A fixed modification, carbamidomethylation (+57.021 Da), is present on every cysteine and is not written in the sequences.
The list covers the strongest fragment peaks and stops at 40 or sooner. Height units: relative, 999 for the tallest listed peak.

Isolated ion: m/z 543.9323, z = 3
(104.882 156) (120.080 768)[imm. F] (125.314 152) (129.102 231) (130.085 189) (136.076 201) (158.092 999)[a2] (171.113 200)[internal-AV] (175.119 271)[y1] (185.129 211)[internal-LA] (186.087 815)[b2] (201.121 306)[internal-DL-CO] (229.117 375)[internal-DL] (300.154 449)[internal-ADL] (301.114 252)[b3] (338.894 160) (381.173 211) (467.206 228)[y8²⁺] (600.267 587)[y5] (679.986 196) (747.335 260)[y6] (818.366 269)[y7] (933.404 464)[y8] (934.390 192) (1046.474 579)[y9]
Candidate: NADLAVLDAFGCAHR
Confidence: near certain
Elemental formula: C69H108N22O22S
Monoisotopic mass: 1628.7729 Da
Precursor error: +1.3 ppm
Share of listed intensity explained: 81%
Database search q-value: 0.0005
Organism: Anncaliia algerae
Precursor neutral mass: 1628.775 Da

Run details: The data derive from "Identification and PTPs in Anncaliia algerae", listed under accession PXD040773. Organism of origin: Anncaliia algerae. Experimental condition: material: purified polar tubes from germinated spores; extract: sequential extract: 2.5% SDS, then 2.5% SDS with 100 mM DTT. Digestion enzyme: trypsin. The measurements used Q Exactive HF as the mass spectrometer and HCD for fragmentation.